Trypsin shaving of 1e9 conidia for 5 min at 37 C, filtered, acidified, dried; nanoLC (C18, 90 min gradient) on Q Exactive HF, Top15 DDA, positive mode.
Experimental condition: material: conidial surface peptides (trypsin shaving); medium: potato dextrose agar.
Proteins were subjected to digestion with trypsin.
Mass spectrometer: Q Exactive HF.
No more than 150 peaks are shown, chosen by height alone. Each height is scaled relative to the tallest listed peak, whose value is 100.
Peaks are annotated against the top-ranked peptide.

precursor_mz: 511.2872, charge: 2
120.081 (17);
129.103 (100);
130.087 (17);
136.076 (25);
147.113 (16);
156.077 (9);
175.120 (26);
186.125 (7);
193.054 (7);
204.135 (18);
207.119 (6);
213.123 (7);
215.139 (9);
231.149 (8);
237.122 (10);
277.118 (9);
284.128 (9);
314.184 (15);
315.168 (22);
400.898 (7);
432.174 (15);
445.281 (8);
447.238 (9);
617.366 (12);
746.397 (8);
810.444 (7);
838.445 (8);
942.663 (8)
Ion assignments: 147.113 [y1], 204.135 [y2], 445.281 [y4], 617.366 [y6], 746.397 [y7], 447.238 [y8^2], 129.103 [y1-H2O], 130.087 [y1-NH3], 186.125 [y2-H2O], 314.184 [y3-H2O], 315.168 [y3-NH3], 120.081 [F immonium]
Suggested sequence: KFETAIQGK (confidence 99%)
Mods: none; Elemental formula: C46H76N12O14; Calculated monoisotopic mass: 1020.5604 Da; Mass error: -0.5 ppm; Share of listed intensity explained: 59%; From protein: Hydrophobic surface binding protein A-domain-containing protein (ALT_0314, A0AAN6BRX2); Peptide ends: one end was not made by the enzyme